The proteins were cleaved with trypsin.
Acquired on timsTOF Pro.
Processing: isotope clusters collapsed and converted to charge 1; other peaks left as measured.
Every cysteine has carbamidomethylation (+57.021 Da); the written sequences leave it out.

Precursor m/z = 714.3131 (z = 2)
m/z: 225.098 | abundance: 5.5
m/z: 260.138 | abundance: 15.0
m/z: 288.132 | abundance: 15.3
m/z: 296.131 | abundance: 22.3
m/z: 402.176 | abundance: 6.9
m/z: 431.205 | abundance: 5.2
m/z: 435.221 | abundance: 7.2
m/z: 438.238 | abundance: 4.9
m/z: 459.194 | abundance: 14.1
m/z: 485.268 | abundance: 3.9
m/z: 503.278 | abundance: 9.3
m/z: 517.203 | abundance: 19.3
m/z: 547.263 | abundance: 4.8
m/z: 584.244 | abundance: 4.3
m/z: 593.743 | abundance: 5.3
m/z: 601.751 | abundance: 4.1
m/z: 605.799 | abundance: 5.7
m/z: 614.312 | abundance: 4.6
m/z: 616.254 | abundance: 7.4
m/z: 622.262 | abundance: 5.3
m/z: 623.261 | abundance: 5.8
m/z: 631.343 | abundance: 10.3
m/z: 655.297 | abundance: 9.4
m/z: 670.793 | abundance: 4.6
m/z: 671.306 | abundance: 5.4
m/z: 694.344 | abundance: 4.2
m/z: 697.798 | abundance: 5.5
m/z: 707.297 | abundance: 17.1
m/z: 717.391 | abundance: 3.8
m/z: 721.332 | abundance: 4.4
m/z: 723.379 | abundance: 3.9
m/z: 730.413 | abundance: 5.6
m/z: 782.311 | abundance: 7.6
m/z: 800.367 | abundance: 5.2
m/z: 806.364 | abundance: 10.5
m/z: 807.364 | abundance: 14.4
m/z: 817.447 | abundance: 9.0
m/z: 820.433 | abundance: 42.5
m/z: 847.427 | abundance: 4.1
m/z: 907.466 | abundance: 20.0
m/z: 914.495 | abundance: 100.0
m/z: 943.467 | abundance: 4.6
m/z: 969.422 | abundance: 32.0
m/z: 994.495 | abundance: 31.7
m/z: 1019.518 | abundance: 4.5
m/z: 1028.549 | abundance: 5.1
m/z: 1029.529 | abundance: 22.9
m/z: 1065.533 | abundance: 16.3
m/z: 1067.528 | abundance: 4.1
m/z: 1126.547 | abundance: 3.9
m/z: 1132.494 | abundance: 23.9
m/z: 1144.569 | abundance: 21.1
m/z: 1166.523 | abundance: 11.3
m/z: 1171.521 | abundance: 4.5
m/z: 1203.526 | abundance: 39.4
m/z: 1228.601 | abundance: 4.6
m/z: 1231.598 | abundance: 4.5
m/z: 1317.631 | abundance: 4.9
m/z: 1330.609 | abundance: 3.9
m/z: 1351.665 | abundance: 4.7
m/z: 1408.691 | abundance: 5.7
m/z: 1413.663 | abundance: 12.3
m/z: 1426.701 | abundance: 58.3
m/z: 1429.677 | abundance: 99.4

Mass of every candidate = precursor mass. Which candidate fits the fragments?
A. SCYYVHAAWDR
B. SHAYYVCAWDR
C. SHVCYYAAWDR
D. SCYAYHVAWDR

B, that is, SHAYYVCAWDR. Number of matched b and y ions: 2 for A, 12 for B, 4 for C and 2 for D.

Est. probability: 99%
Explained peaks: 225.098 is b2; 296.131 is b3; 431.205 is a4; 459.194 is b4; 547.263 is y4; 593.743 is y9-NH3++; 622.262 is b5; 670.793 is y10++; 707.297 is y5; 721.332 is b6; 806.364 is y6; 969.422 is y7; 1132.494 is y8; 1203.526 is y9